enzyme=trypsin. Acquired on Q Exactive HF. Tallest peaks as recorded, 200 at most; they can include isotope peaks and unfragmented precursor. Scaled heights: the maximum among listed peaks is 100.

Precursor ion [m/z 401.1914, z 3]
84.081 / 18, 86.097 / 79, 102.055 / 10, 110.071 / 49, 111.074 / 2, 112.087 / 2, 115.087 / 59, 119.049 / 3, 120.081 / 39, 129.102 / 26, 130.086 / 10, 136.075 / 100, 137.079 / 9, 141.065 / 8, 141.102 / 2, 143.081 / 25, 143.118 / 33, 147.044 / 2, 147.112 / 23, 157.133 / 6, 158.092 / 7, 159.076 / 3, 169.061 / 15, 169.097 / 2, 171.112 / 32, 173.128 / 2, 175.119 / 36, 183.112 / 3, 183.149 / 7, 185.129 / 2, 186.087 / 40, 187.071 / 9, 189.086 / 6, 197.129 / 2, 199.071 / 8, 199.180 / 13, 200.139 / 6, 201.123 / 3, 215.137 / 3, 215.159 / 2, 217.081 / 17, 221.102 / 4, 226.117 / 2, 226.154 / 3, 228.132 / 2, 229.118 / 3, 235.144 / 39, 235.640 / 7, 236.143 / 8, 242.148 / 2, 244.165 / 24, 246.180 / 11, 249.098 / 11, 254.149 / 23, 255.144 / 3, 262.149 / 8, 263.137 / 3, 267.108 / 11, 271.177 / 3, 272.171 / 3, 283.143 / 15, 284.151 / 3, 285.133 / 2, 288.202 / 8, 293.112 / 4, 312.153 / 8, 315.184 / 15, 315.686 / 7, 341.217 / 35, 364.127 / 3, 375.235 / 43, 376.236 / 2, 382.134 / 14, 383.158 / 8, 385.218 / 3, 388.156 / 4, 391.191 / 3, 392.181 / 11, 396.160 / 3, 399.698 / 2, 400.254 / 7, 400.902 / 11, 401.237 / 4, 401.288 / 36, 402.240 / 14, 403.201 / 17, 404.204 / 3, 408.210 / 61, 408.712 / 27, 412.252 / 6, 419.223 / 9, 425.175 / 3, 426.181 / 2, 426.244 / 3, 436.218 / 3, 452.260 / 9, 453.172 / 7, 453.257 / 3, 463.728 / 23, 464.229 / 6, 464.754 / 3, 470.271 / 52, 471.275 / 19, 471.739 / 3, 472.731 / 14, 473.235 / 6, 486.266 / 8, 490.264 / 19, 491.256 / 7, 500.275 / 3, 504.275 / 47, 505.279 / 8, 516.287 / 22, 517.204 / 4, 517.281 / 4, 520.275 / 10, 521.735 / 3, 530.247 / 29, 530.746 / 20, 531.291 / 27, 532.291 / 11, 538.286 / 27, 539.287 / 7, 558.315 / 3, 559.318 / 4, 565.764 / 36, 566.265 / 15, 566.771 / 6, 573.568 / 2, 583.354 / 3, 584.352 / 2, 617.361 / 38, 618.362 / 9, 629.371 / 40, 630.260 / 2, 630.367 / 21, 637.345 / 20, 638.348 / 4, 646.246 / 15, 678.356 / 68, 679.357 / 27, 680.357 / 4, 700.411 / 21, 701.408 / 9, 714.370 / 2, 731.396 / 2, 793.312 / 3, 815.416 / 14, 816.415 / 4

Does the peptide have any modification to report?
Negative.

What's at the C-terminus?
R = arginine.

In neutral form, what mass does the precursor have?
Neutral mass: 1200.552 Da; formula: (m/z − 1.00728) × 3.

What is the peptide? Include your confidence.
{"AADEHFENLR": "almost certain, 99%"}

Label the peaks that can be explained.
Imm-L/I	86.097
Imm-E	102.055
Imm-H	110.071
Imm-H iso1	111.074
Imm-R-NH3	112.087
a2	115.087
Imm-F	120.081
b2	143.081
y1-NH3	158.092
y1	175.119
y2-NH3	271.177
y2	288.202
int DEH-H2O	364.127
int DEH	382.134
y3-NH3	385.218
y6++	408.210
y6++ iso1	408.712
int ADEH	453.172
y7-H2O++	463.728
y7-H2O++ iso1	464.229
y7++	472.731
y7++ iso1	473.235
y8-NH3++	521.735
y8++	530.247
y8++ iso1	530.746
y4	531.291
y4 iso1	532.291
y9++	565.764
y9++ iso1	566.265
y9++ iso2	566.771
y5	678.356
y5 iso1	679.357
y5 iso2	680.357
y6	815.416
y6 iso1	816.415

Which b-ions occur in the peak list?
b2.

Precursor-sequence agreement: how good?
Theory gives m/z 401.1914; the error is then 0.0 ppm.